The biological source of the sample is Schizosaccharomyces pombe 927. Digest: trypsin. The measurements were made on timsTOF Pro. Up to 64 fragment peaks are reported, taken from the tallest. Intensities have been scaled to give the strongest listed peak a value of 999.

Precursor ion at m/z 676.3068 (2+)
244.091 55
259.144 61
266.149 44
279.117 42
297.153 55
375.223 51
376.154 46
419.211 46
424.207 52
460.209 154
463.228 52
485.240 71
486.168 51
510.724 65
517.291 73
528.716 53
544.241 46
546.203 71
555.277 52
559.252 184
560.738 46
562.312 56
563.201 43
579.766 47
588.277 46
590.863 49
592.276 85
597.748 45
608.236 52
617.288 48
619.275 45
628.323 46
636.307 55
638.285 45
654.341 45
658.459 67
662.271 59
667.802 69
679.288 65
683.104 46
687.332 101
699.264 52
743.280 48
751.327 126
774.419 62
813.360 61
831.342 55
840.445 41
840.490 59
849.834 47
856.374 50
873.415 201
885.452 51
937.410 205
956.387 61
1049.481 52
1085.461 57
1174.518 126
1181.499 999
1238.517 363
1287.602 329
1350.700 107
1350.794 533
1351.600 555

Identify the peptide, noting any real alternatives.
LGPM[Oxidation]WDNM[Oxidation]VEK
Certainty: 0.99

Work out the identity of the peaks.
375.22 [y3]; 376.15 [M[Oxidation]VE internal]; 460.21 [y7-18(2+)]; 546.20 [PM[Oxidation]WD internal]; 619.28 [y5-17]; 636.31 [y5]; 667.80 [p-17(2+)]; 687.33 [y6-64]; 751.33 [y6]; 873.42 [y7-64]; 937.41 [y7]; 1174.52 [y10-64]; 1181.50 [y9]; 1238.52 [y10]; 1351.60 [p]